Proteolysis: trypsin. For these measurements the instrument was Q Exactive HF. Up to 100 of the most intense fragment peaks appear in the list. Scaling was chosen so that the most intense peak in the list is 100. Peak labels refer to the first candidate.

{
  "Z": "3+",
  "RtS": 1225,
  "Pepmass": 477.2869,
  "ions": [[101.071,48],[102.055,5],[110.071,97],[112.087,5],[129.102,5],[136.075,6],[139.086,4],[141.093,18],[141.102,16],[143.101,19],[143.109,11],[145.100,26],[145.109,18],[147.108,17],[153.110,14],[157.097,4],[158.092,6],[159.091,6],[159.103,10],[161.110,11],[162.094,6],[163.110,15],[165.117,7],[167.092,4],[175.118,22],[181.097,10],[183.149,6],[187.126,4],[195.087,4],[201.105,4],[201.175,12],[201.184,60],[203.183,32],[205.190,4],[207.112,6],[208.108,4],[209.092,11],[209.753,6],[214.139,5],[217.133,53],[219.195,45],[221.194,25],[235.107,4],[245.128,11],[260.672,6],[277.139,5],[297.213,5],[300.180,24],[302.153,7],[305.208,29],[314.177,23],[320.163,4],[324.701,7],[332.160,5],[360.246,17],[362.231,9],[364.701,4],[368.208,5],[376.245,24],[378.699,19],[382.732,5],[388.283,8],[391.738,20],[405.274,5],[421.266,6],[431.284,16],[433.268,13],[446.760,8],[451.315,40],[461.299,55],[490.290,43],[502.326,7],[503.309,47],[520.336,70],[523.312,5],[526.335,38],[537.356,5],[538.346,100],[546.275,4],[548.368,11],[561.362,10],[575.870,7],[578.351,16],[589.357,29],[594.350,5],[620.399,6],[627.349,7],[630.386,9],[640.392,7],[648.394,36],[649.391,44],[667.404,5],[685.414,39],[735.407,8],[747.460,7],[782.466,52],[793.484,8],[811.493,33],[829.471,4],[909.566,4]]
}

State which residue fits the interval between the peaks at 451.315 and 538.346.
Difference 87.031, in line with serine (S) (residue mass 87.032).

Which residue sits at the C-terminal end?
Lysine (K)

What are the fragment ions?
y1 +K[iTRAQ8plex] 451.315 | y2 +S 538.346 | y3 +F 685.414 | y4 +P 782.466 | y4 2+ 391.738 | b2 +SK[iTRAQ8plex] 520.336 | b2 2+ 260.672 | b3 +Q 648.394 | b3 2+ 324.701 | b5 2+ +PF 446.760 | y3-H2O 667.404 | y4-H2O 2+ 382.732 | b2-H2O 502.326 | b2-NH3 503.309 | b3-H2O 630.386 | a3 620.399 | int. PFS 332.160 | immonium Q 101.071 | whole tag 305.208

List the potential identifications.
SK[iTRAQ8plex]QPFSK[iTRAQ8plex] - probable, 90%

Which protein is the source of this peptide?
Small ribosomal subunit protein bS18c (rps18, Q95H55), residues 11 to 17 (other genes whose proteins hold it: 4).